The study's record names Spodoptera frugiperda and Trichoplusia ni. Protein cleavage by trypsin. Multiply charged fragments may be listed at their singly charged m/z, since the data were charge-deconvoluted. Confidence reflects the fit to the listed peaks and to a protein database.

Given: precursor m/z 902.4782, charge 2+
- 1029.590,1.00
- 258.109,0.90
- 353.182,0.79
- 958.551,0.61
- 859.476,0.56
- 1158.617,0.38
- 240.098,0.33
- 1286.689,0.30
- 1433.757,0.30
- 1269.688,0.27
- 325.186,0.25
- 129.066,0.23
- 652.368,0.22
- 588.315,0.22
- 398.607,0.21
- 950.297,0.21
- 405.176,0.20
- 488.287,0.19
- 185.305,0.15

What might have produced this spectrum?
1) EQLFQEAVETLQQLK | 0.99

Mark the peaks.
y9 at 1029.590 | b2 at 258.109 | b3-H2O at 353.182 | y8 at 958.551 | y7 at 859.476 | b2-H2O at 240.098 | y11 at 1286.689 | y12 at 1433.757 | internal FQE at 405.176

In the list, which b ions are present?
b2.

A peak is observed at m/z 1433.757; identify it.
Peak at m/z 1433.757, assigned y12: the last 12 residues (FQEAVETLQQLK), charge 1+.